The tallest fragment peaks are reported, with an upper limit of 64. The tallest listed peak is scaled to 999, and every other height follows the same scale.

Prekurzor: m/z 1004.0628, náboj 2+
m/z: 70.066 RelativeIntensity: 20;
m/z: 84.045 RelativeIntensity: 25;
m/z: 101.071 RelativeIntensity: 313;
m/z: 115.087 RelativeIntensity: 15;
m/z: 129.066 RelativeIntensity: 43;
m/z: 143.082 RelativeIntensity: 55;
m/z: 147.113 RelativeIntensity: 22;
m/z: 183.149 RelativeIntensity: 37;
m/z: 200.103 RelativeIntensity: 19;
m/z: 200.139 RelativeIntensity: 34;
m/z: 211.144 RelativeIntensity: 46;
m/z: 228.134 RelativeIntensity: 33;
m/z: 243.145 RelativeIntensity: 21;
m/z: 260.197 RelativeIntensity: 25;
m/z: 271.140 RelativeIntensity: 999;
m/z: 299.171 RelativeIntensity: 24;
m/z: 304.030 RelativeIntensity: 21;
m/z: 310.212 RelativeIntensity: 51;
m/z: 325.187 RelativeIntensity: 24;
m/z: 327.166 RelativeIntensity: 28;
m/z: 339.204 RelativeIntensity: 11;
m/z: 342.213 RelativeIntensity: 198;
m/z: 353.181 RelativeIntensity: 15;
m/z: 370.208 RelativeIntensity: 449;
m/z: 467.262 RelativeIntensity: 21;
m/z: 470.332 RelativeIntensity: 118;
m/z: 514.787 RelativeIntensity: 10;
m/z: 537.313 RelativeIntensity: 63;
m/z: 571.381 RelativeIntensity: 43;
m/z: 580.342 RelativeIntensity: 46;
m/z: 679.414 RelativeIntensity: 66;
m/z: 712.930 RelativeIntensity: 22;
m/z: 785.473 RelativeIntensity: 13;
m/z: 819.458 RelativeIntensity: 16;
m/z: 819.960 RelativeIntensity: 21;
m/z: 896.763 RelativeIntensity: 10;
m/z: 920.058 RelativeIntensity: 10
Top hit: AAQVPIVWEEVDVTPILK (99%)
Mods: none
Calculated mass: 2006.1088 Da
Mass error: +1.1 ppm
Intensity explained: 93%
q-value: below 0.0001
Source protein: Isocitrate dehydrogenase [NAD] subunit 2, mitochondrial (CNAG_07363, J9VGW8)
Location: 73-90
Species: Cryptococcus neoformans
Residues the ladder does not order: W8-V11, D12-V13, P15-I16
Peak identities: imm(P) at 70.066; imm(E-H2O) at 84.045; imm(Q) at 101.071; a2 at 115.087; b2 at 143.082; y1 at 147.113; int. PI-CO at 183.149; int. AQ at 200.103; int. QV-CO at 200.139; int. PI at 211.144; int. QV at 228.134; a3 at 243.145; y2 at 260.197; b3 at 271.140; int. AQV at 299.171; int. VPI at 310.212; int. QVP at 325.187; a4 at 342.213; b4-NH3 at 353.181; b4 at 370.208; b5 at 467.262; y4 at 470.332; y5 at 571.381; b6 at 580.342; b7 at 679.414; y7 at 785.473; y14²⁺ at 819.458; y14²⁺ iso1 at 819.960

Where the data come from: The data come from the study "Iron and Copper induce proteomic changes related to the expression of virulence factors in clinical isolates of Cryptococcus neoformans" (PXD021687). Taxonomy: Cryptococcus neoformans VNI. Cells were broken by bead beating in lysis buffer and the cytoplasmic extract was cleaned on a concentrator gel. Proteins were reduced, alkylated and digested in-gel with trypsin. Label-free nanoLC-MS/MS was run on an EASY-nLC1000 with a Q Exactive HF. The peptides come from proteins digested with trypsin. What were the spectra measured on? Q Exactive HF.